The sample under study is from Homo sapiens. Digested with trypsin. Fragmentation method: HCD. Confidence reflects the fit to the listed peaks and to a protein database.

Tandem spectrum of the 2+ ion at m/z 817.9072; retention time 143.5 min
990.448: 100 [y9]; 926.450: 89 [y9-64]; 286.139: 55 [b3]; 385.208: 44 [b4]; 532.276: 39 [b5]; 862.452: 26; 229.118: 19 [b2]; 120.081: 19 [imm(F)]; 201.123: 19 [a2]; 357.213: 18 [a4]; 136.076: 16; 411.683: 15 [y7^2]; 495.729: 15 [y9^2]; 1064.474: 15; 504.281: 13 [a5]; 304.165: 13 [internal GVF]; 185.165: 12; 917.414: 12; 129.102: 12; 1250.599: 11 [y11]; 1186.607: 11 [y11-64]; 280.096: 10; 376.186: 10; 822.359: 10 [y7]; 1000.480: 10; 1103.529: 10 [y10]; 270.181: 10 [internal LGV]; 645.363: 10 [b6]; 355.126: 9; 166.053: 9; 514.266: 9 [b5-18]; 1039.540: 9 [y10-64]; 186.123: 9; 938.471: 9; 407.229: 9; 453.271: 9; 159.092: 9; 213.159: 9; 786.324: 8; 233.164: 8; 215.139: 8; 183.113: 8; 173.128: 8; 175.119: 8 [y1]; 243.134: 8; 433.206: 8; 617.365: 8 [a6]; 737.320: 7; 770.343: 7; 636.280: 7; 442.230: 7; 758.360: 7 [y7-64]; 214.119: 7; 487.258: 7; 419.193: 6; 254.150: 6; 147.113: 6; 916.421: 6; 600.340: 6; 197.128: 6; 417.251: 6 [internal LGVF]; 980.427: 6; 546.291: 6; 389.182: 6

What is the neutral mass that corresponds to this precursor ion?
1633.800 Da, obtained as 2 × (m/z − 1.00728).

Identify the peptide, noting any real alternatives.
DLGVFIPAPM[+15.9949]AQGM[+15.9949]R
Certainty: 0.99

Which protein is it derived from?
Eukaryotic translation initiation factor 4 gamma 2 (EIF4G2, P78344), residues 333 to 347.